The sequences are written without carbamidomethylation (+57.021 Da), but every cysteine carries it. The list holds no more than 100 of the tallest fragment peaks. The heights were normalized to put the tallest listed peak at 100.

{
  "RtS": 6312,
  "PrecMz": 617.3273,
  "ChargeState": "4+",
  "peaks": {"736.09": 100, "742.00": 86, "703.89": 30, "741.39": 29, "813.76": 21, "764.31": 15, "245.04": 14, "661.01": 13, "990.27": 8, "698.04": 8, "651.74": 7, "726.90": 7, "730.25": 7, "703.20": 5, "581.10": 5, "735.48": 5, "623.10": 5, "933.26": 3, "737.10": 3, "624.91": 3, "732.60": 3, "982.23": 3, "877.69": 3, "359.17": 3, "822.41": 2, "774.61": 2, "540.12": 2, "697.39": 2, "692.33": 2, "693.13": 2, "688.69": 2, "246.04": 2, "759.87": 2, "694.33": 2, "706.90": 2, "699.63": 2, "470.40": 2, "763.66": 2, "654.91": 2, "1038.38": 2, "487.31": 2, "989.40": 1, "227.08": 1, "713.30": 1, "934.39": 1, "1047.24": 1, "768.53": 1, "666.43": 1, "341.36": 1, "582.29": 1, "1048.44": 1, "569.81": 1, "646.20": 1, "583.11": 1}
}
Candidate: KAGLVDDLEHLGYDVKLIQNPE
Conf.: 0.99
Mods: none | Cleavages seen: 6 of 21 | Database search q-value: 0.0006 | Protein: Arginase (aru1, Q10066) | Location: 49-70 | Neutral mass: 2465.280 Da
Peak identities:
y2	245.04
y3	359.17
b12++	624.91
b18+++ or y17-H2O+++	661.01
b20+++	741.39
b14++	764.31
b15++	813.76
b16++	877.69
b18++ or y17-H2O++	990.27

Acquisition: Derived from Schizosaccharomyces pombe OY26. Experimental condition: strain: oy26; material: whole cell lysate; extract: in-gel digest with GluC. Protein cleavage by Glu-C. For these measurements the instrument was LTQ Orbitrap Elite and fragmentation was done by CID. MS2 resolution: low (0.5 m/z tolerance).